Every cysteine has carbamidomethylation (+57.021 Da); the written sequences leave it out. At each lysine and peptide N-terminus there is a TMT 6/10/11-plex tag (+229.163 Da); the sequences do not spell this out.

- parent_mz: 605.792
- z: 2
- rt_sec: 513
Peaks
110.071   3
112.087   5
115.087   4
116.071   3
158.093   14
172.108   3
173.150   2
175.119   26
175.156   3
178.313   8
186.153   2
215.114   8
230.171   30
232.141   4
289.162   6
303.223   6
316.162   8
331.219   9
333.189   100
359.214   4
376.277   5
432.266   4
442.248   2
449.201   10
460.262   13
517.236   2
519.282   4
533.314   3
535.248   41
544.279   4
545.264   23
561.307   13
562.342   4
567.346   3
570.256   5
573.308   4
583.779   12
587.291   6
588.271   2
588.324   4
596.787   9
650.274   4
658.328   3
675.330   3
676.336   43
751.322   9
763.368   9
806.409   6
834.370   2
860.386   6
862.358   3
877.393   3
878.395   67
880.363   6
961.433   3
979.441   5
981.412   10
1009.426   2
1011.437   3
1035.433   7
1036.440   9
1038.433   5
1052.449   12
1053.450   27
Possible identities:
* TETDSDTGR (confidence 0.99)
Share of listed intensity explained: 68%
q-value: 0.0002
Observed mass: 1209.569 Da
Assignments: imm R-NH3 112.087, y1-NH3 158.093, y1 175.119, y2-NH3 215.114, intact tag 230.171, y2 232.141, a1 303.223, y3-NH3 316.162, b1 331.219, y3 333.189, a2 432.266, b2-H2O 442.248, b2 460.262, y5-H2O 517.236, a3 533.314, y5 535.248, b3 561.307, parent-H2O++ 596.787, y6 650.274, b4-H2O 658.328, b4 676.336, y7 751.322, b5 763.368, b6-H2O 860.386, y8-H2O 862.358, b6 878.395, y8 880.363, b7-H2O 961.433, b7 979.441

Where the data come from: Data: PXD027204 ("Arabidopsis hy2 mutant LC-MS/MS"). Sample origin: Arabidopsis thaliana. Recorded for this sample: strain: Col-4; material: seedlings; genotype: wild type; medium: half-strength Murashige and Skoog, 1% sucrose, agar; fraction: 5. The proteins underwent trypsin digestion. Mass spectrometer: Orbitrap Fusion Lumos. Fragmentation method: HCD.